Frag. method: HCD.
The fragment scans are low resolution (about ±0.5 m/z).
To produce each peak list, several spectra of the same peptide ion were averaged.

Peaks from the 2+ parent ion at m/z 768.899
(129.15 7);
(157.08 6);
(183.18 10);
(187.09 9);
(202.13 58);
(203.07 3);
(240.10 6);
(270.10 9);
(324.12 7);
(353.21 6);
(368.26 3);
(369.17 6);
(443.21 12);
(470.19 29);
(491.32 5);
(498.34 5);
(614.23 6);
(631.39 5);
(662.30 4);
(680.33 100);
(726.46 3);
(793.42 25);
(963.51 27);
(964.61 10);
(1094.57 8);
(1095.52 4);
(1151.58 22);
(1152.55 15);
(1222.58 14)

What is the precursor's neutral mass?
It is 1535.783 Da, since (m/z − 1.00728) × 2 gives that value.

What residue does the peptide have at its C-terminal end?
K = lysine.

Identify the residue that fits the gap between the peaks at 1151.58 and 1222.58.
The two peaks differ by 71.00; this matches alanine (A), residue mass 71.04.

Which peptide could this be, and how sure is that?
SNLAGMGIIPLC[+57.0215]YK - 0.99

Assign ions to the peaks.
| m/z | ion |
|---|---|
| 470.19 | y3 |
| 680.33 | y5 |
| 793.42 | y6 |
| 963.51 | y8 |
| 1094.57 | y9 |
| 1151.58 | y10 |
| 1222.58 | y11 |
| 202.13 | b2 |
| 443.21 | b5 |
| 631.39 | b7 |
| 129.15 | y1-18 |
| 662.30 | y5-18 |
| 368.26 | b4-18 |
| 369.17 | b4-17 |
| 614.23 | b7-17 |
| 726.46 | b8-18 |
| 964.61 | y8 13C |
| 1095.52 | y9 13C |
| 1152.55 | y10 13C |